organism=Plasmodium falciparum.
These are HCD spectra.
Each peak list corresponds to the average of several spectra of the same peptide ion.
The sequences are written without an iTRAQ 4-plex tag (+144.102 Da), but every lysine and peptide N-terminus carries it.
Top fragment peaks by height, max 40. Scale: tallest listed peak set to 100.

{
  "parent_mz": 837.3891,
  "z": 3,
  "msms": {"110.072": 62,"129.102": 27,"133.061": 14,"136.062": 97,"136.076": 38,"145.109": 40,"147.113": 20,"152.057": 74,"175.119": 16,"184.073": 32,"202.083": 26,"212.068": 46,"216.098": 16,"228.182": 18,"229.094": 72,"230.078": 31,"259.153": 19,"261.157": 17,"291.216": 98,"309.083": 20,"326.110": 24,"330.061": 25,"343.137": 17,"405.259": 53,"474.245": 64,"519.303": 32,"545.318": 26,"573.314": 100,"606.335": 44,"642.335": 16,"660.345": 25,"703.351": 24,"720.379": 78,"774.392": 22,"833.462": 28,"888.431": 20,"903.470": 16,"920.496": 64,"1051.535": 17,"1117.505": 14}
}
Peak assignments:
cleaved tag 145.109
int. SN-18 184.073
int. SN 202.083
int. NN 229.094
int. ND 230.078
y1 291.216
int. NNN 343.137
y2 405.259
b3 474.245
y3 519.303
a4 545.318
b4 573.314
y4 606.335
b5-18 642.335
b5 660.345
y5-17 703.351
y5 720.379
b6 774.392
y6 833.462
b7 888.431
y7-17 903.470
y7 920.496
y8 1051.535
b9 1117.505
Top hit: TNNVSNNNDNNNMSINSNNK [99%]
Molecular formula: C91[13C]6H160N34[15N]2O40S
Monoisotopic mass: 2509.1455 Da
Explained intensity: 64%
Cleavages seen: 14 of 19
Order not fixed by the main ion series: T1-N3, N8-D9